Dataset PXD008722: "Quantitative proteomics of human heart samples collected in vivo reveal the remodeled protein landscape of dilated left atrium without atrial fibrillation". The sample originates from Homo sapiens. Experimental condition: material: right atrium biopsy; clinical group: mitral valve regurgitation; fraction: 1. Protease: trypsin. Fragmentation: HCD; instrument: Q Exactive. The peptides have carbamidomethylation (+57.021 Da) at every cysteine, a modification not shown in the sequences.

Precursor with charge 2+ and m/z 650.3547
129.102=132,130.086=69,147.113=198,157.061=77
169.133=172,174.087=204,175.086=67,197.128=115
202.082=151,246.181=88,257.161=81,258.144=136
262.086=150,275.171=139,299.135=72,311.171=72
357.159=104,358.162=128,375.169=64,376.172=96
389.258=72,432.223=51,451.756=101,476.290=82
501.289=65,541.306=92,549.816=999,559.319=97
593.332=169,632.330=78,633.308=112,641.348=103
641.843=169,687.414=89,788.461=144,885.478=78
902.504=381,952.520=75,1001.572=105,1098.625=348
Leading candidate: NSPVNTKNQAVK, 99%
PTMs: none; Precursor error: +0.4 ppm; Bond coverage: 9 of 11; Neutral mass: 1298.695 Da
Fragment assignments: 129.102 y1-H2O | 130.086 y1-NH3 | 147.113 y1 | 169.133 internal-PV-CO | 174.087 a2 | 197.128 internal-PV | 202.082 b2 | 246.181 y2 | 299.135 b3 | 311.171 internal-PVN | 451.756 y8²⁺ | 501.289 y9²⁺ | 541.306 y10-NH3²⁺ | 549.816 y10²⁺ | 559.319 y5 | 593.332 y11²⁺ | 641.348 prec-H2O²⁺ | 641.843 prec-NH3²⁺ | 687.414 y6 | 788.461 y7 | 885.478 y8-NH3 | 902.504 y8 | 1001.572 y9 | 1098.625 y10